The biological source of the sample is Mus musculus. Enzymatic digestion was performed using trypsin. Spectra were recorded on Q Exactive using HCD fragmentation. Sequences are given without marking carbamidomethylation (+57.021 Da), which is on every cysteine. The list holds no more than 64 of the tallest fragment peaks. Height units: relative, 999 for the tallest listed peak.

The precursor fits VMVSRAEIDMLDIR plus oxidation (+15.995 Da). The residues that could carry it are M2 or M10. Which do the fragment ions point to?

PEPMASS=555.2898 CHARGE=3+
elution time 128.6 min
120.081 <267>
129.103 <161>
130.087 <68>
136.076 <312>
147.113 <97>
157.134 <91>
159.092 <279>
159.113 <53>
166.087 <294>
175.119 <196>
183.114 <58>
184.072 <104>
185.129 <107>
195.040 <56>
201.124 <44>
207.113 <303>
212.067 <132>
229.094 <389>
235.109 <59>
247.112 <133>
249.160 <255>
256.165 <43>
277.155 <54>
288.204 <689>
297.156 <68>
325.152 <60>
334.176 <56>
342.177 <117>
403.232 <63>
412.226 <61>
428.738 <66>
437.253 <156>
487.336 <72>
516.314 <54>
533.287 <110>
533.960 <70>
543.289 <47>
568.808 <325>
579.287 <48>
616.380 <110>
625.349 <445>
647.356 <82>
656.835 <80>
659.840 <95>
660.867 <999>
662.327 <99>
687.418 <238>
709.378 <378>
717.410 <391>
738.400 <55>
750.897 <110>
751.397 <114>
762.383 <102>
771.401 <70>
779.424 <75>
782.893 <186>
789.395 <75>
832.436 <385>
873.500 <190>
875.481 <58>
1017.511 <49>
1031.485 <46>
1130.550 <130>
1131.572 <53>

It is on M2, making the peptide VM[+15.9949]VSRAEIDMLDIR. The ion evidence from b2 at 247.112, y12(2+) at 709.378 and y6 at 762.383 matches a modified M2 and not a modification on M10.

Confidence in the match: very high, 99%
Peak labels: y1 (175.12) | b2-64 (183.11) | b2 (247.11) | y2 (288.20) | y3 (403.23) | y4 (516.31) | precursor-64(3+) (533.96) | y5 (647.36) | y11(2+) (659.84) | y12(2+) (709.38) | y13-64(2+) (750.90) | y13-64(2+) 13C (751.40) | y6 (762.38) | y13(2+) (782.89) | b7 (789.40) | precursor(2+) (832.44) | b9 (1017.51)